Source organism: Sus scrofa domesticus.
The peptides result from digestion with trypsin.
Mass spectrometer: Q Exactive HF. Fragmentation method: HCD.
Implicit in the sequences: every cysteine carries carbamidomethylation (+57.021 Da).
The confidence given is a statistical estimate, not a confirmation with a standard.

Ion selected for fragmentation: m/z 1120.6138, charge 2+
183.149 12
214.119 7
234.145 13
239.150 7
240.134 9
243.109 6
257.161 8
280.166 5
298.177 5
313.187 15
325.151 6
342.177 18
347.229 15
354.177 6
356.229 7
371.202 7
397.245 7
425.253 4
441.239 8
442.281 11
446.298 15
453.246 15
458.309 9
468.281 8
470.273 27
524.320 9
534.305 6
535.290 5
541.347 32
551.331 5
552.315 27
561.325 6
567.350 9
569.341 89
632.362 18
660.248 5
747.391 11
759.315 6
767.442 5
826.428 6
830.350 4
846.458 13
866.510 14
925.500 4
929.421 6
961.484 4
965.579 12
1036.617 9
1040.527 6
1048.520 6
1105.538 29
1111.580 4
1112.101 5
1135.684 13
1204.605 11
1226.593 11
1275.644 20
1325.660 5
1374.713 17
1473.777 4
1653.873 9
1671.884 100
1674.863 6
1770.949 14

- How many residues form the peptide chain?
  22 residues long.

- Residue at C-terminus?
  Lysine [K].

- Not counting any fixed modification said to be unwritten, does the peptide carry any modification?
  No, there is none to report.

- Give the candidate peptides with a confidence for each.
  * KQNVVPTVVAVGSDVDADVLSK (prob. 0.99)

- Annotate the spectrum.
  214.12 [NV internal]; 234.15 [y2]; 239.15 [b2-H2O]; 240.13 [b2-NH3]; 243.11 [QN internal]; 257.16 [b2]; 280.17 [VPT-H2O internal]; 298.18 [VPT internal]; 313.19 [NVV internal]; 342.18 [QNV internal]; 347.23 [y3]; 354.18 [b3-NH3]; 371.20 [b3]; 397.25 [VVPT internal]; 442.28 [a4]; 446.30 [y4]; 453.25 [b4-NH3]; 468.28 [PTVVA internal]; 470.27 [b4]; 541.35 [a5]; 551.33 [b5-H2O]; 552.32 [b5-NH3]; 561.33 [y5]; 567.35 [PTVVAV internal]; 569.34 [b5]; 632.36 [y6]; 747.39 [y7]; 767.44 [b7]; 846.46 [y8]; 866.51 [b8]; 961.48 [y9]; 965.58 [b9]; 1036.62 [b10]; 1048.52 [y10]; 1105.54 [y11]; 1112.10 [parent-NH3++]; 1135.68 [b11]; 1204.61 [y12]; 1275.64 [y13]; 1374.71 [y14]; 1473.78 [y15]; 1653.87 [y17-H2O]; 1671.88 [y17]; 1770.95 [y18]

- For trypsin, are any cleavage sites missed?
  1 found, after K1.